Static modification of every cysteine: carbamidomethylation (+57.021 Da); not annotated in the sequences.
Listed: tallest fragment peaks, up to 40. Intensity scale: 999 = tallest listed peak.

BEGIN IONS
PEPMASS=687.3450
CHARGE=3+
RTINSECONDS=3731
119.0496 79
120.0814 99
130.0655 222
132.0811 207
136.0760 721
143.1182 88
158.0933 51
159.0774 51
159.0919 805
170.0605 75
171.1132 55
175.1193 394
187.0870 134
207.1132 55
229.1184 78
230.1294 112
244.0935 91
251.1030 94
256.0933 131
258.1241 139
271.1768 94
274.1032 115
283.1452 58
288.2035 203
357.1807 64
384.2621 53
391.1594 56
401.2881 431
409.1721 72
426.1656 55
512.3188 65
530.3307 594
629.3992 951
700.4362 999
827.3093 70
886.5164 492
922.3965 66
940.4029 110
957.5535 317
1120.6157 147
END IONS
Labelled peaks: y1 +R at 175.1193 | y2 +I at 288.2035 | y3 +L at 401.2881 | y4 +E at 530.3307 | y5 +V at 629.3992 | y6 +A at 700.4362 | y7 +W at 886.5164 | y8 +A at 957.5535 | y9 +Y at 1120.6157 | b2 +AS at 159.0774 | b3 +D at 274.1032 | b8 at 940.4029 | y1-NH3 at 158.0933 | y2-NH3 at 271.1768 | y3-NH3 at 384.2621 | y4-H2O at 512.3188 | b3-H2O at 256.0933 | b8-H2O at 922.3965 | internal-AV-CO at 143.1182 | internal-AV at 171.1132 | internal-VE at 229.1184 | internal-AW-CO at 230.1294 | internal-DQ at 244.0935 | internal-AW at 258.1241 | internal-FDQ at 391.1594 | internal-DYF at 426.1656 | immonium F at 120.0814 | immonium Y at 136.0760 | immonium W at 159.0919
Top hit: ASDYFDQLYAWAVELIR (0.99)
Elemental formula: C97H138N22O28
Share of listed intensity explained: 87%
Cleavages seen: 11 of 16
Taxon: Homo sapiens
Neutral mass: 2059.013 Da

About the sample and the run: The sample is from Homo sapiens. Fragmentation technique: HCD.